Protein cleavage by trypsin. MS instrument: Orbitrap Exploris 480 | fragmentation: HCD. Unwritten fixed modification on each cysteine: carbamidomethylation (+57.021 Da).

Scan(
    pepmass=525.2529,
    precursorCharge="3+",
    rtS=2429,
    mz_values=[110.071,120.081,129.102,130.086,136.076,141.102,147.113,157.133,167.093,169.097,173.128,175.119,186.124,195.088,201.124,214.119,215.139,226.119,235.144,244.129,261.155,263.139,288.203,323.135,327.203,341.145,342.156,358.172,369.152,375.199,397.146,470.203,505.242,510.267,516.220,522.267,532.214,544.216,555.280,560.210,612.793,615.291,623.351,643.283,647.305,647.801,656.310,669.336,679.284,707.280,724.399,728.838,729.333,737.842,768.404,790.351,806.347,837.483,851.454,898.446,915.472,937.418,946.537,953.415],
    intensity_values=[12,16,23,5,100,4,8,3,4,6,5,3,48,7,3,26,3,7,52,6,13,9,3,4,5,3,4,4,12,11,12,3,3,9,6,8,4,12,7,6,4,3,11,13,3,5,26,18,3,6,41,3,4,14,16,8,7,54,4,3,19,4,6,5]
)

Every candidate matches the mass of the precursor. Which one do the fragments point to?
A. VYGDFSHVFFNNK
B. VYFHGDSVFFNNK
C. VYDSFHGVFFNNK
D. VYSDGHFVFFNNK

Best fit: D

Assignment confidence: 99%
Peak labels: 110.071 imm(H); 120.081 imm(F); 129.102 y1-H2O; 130.086 y1-NH3; 136.076 imm(Y); 147.113 y1; 167.093 GH-CO internal; 195.088 GH internal; 235.144 a2; 244.129 y2-NH3; 261.155 y2; 263.139 b2; 342.156 GHF internal; 358.172 y3-NH3; 375.199 y3; 397.146 SDGH internal; 505.242 y4-NH3; 522.267 y4; 555.280 y9 2+; 612.793 y10 2+; 647.305 y11-H2O 2+; 647.801 y11-NH3 2+; 656.310 y11 2+; 669.336 y5; 728.838 y12-H2O 2+; 729.333 y12-NH3 2+; 737.842 y12 2+; 768.404 y6; 806.347 b7; 898.446 y7-NH3; 915.472 y7